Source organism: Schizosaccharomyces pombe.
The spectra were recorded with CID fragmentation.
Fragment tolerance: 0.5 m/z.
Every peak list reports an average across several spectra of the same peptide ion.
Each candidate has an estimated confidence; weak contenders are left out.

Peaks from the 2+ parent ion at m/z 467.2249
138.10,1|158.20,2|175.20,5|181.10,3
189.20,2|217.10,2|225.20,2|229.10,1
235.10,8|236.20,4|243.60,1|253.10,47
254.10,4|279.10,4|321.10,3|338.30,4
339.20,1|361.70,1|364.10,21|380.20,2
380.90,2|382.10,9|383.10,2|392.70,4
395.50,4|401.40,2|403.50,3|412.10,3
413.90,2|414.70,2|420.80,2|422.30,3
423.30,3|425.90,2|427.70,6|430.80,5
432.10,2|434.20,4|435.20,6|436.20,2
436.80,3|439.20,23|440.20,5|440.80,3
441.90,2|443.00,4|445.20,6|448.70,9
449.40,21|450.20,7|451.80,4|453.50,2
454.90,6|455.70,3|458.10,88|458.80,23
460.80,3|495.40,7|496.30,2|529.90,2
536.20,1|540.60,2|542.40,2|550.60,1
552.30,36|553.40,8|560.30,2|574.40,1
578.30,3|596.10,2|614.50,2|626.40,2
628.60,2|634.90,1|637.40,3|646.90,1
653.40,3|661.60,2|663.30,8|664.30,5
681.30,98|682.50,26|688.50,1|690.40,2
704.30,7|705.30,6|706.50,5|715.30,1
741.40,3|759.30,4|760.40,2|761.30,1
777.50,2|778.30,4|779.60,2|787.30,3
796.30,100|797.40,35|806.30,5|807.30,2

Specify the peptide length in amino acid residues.
7 residues long.

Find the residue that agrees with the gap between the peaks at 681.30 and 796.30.
A gap of 115.00 fits aspartate (D), residue mass 115.03.

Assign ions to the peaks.
y1 at 175.20, y2 at 338.30, y3 at 439.20, y4 at 552.30, y5 at 681.30, y6 at 796.30, b2 at 253.10, b3 at 382.10, b6 at 759.30, y2-NH3 at 321.10, y5-H2O at 663.30, y6-H2O at 778.30, b2-H2O at 235.10, b3-H2O at 364.10, b5-H2O at 578.30, parent-H2O(2+) at 458.10, b3 13C at 383.10, y3 13C at 440.20, y4 13C at 553.40, b6 13C at 760.40, y6 13C at 797.40

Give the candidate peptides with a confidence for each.
HDEITYR
ID confidence: 0.99